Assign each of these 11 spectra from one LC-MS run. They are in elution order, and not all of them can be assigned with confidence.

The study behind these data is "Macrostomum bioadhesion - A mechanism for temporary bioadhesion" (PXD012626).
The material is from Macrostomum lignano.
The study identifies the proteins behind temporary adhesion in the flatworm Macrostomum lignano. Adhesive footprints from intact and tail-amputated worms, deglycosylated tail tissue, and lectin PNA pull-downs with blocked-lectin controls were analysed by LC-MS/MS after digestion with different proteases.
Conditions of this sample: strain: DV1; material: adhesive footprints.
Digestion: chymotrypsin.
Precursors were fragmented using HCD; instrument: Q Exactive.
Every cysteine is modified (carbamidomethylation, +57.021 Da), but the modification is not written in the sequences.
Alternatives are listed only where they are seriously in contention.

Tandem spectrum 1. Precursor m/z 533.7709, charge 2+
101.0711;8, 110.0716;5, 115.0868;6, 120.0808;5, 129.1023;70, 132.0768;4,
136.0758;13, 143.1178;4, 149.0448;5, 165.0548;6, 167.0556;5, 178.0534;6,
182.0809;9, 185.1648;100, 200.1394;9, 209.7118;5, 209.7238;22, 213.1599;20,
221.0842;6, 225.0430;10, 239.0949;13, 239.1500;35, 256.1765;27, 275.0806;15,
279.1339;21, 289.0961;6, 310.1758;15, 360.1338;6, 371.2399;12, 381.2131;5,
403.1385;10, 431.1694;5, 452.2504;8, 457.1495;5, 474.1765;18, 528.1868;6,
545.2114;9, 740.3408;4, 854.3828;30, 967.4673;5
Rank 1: VINCQAAKY
Confidence: 99%
Marked peaks:
  182.0809 y1
  310.1758 y2
  381.2131 y3
  452.2504 y4
  740.3408 y6
  854.3828 y7
  967.4673 y8
  213.1599 b2
  185.1648 a2
  360.1338 int. CQA
  403.1385 int. NCQ
  431.1694 int. CQAA
  474.1765 int. NCQA
  101.0711 imm Q
  136.0758 imm Y

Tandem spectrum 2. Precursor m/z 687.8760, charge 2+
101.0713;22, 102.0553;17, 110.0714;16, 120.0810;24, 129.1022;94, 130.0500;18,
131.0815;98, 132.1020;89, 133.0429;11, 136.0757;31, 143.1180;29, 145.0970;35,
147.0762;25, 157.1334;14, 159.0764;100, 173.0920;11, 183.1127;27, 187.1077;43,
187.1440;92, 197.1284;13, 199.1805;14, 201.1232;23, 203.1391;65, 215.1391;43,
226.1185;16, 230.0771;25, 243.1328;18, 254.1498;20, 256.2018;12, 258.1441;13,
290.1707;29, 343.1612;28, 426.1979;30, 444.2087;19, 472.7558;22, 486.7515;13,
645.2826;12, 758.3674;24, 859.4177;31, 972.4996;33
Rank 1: TLKNEESGLISAL
Confidence: 98%
Marked peaks:
  132.1020 y1
  203.1391 y2
  290.1707 y3
  215.1391 b2
  859.4177 b8
  972.4996 b9
  486.7515 b9^2
  197.1284 b2-H2O
  187.1440 a2
  258.1441 int. SGL
  102.0553 imm E

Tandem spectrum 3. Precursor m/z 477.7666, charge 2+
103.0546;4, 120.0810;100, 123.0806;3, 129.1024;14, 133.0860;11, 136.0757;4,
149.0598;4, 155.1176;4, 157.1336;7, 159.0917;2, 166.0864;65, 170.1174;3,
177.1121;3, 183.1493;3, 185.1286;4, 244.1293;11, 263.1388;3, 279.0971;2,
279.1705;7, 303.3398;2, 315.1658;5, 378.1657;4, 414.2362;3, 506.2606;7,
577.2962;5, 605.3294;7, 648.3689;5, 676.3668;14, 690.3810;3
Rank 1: KDYVVALF
Confidence: 90%
Marked peaks:
  166.0864 y1
  279.1705 y2
  244.1293 b2
  506.2606 b4
  605.3294 b5
  676.3668 b6
  648.3689 a6
  157.1336 int. AL-CO
  185.1286 int. AL
  263.1388 int. YV
  279.0971 int. DY
  378.1657 int. DYV
  120.0810 imm F
  136.0757 imm Y

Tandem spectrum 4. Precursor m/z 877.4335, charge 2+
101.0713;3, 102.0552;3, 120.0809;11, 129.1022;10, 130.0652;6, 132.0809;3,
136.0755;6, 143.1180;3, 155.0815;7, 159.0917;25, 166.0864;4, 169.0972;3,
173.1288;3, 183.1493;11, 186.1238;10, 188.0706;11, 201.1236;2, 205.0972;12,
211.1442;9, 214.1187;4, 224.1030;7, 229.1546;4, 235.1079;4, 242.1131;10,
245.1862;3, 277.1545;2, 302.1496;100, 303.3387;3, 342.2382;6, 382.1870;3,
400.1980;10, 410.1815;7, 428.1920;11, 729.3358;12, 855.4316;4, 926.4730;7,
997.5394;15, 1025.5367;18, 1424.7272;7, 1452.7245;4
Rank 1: ARIVNGEDAVPGSWPW
Confidence: 90%
Marked peaks:
  205.0972 y1
  302.1496 y2
  729.3358 y6
  855.4316 b8
  926.4730 b9
  1025.5367 b10
  1452.7245 b14
  997.5394 a10
  1424.7272 a14
  155.0815 int. PG
  186.1238 int. VN-CO
  214.1187 int. VN
  224.1030 int. PGS-H2O
  242.1131 int. PGS
  428.1920 int. PGSW
  102.0552 imm E
  159.0917 imm W

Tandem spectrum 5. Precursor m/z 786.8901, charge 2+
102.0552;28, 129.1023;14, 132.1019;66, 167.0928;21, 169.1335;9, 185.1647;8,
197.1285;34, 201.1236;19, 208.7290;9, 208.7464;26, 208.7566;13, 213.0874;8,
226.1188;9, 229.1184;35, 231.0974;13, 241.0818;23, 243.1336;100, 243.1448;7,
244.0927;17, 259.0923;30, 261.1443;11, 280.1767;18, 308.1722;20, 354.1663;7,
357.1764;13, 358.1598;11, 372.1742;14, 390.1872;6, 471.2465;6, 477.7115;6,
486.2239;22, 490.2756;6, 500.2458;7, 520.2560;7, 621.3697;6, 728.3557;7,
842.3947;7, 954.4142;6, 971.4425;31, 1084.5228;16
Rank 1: NKEQDLNEIVEEL
Confidence: 99%
Marked peaks:
  132.1019 y1
  261.1443 y2
  390.1872 y3
  243.1448 b2
  500.2458 b4
  728.3557 b6
  842.3947 b7
  971.4425 b8
  486.2239 b8^2
  1084.5228 b9
  243.1336 y2-H2O
  372.1742 y3-H2O
  471.2465 y4-H2O
  226.1188 b2-NH3
  954.4142 b8-NH3
  477.7115 b8-NH3^2
  201.1236 int. DL-CO
  229.1184 int. DL
  231.0974 int. EE-CO
  241.0818 int. EE-H2O
  244.0927 int. QD
  259.0923 int. EE
  357.1764 int. QDL
  358.1598 int. VEE
  102.0552 imm E

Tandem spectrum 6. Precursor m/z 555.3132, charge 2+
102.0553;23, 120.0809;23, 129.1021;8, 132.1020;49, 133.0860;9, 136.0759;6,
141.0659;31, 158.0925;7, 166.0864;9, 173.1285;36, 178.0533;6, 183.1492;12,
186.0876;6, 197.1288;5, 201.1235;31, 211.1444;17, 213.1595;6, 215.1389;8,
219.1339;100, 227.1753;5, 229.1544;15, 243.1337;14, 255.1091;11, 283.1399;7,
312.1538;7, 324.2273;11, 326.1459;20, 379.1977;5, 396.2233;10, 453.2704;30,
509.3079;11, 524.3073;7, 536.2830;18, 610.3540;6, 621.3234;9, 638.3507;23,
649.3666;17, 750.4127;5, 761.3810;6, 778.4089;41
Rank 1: unidentified

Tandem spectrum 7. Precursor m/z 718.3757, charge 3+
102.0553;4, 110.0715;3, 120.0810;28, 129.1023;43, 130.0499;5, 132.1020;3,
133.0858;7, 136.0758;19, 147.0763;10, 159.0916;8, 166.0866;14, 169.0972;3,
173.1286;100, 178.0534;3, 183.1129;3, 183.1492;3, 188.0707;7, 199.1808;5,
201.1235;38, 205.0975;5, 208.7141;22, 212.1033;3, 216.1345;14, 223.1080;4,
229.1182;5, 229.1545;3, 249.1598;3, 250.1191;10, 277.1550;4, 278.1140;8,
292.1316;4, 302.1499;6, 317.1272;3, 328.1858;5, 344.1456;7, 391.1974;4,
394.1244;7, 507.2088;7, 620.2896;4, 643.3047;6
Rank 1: no peptide assigned

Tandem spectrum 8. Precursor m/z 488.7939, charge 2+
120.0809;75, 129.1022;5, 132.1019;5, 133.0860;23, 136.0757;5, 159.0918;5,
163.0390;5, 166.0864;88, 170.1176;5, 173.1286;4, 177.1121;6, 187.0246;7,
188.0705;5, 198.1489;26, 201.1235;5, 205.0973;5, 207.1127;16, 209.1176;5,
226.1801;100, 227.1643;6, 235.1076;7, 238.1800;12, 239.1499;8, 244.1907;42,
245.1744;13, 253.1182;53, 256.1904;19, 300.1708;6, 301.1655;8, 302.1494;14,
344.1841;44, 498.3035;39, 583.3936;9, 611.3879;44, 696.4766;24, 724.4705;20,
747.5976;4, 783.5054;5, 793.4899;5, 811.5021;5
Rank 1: VRLEIISF
Confidence: 90%
Marked peaks:
  166.0864 y1
  253.1182 y2
  498.3035 b4
  611.3879 b5
  724.4705 b6
  811.5021 b7
  235.1076 y2-H2O
  239.1499 b2-NH3
  793.4899 b7-H2O
  583.3936 a5
  696.4766 a6
  783.5054 a7
  173.1286 int. IS-CO
  201.1235 int. IS
  120.0809 imm F

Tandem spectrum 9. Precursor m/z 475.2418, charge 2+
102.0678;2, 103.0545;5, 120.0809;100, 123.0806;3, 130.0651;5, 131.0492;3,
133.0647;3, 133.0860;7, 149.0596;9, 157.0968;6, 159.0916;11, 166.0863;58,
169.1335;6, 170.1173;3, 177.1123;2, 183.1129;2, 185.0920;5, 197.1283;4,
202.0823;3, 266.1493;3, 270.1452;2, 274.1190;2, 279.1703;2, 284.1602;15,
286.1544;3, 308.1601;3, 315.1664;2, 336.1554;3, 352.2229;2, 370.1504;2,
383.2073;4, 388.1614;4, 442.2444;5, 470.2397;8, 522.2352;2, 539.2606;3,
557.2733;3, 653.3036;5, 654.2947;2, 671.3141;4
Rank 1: SPVWSNIF
Confidence: 95%
Marked peaks:
  166.0863 y1
  279.1703 y2
  185.0920 b2
  284.1602 b3
  470.2397 b4
  557.2733 b5
  671.3141 b6
  266.1493 b3-H2O
  539.2606 b5-H2O
  653.3036 b6-H2O
  654.2947 b6-NH3
  157.0968 a2
  442.2444 a4
  169.1335 int. PV-CO
  197.1283 int. PV
  202.0823 int. SN
  274.1190 int. WS
  286.1544 int. VW
  315.1664 int. SNI
  370.1504 int. WSN-H2O
  383.2073 int. PVW
  388.1614 int. WSN
  120.0809 imm F
  159.0916 imm W

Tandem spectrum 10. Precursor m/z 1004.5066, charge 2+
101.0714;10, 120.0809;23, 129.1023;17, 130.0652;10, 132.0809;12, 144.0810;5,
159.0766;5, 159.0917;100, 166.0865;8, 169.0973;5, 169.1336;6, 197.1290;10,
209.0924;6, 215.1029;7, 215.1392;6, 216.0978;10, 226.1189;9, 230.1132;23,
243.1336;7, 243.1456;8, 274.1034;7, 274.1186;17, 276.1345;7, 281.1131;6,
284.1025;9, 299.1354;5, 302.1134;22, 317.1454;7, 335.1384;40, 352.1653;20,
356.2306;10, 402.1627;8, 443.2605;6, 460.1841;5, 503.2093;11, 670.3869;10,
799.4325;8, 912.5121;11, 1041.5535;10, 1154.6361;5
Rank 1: NKLSQVEIEITQSADWF
Confidence: 99%
Marked peaks:
  166.0865 y1
  352.1653 y2
  243.1456 b2
  356.2306 b3
  443.2605 b4
  670.3869 b6
  799.4325 b7
  912.5121 b8
  1041.5535 b9
  1154.6361 b10
  226.1189 b2-NH3
  159.0766 int. SA
  197.1290 int. IT-H2O
  215.1392 int. IT
  216.0978 int. SQ
  230.1132 int. TQ
  243.1336 int. EI
  274.1034 int. SAD
  274.1186 int. DW-CO
  299.1354 int. TQS-H2O
  302.1134 int. DW
  317.1454 int. TQS
  402.1627 int. QSAD
  460.1841 int. SADW
  101.0714 imm Q
  120.0809 imm F
  159.0917 imm W

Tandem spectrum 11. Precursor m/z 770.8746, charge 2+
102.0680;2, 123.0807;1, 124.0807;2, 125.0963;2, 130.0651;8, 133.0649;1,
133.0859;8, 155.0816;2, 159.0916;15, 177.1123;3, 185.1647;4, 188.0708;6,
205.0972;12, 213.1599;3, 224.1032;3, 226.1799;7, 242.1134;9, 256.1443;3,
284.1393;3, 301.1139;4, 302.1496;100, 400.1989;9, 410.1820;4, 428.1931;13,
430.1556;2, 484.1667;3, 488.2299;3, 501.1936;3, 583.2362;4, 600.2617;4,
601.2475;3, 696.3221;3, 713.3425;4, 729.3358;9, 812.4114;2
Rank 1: unassigned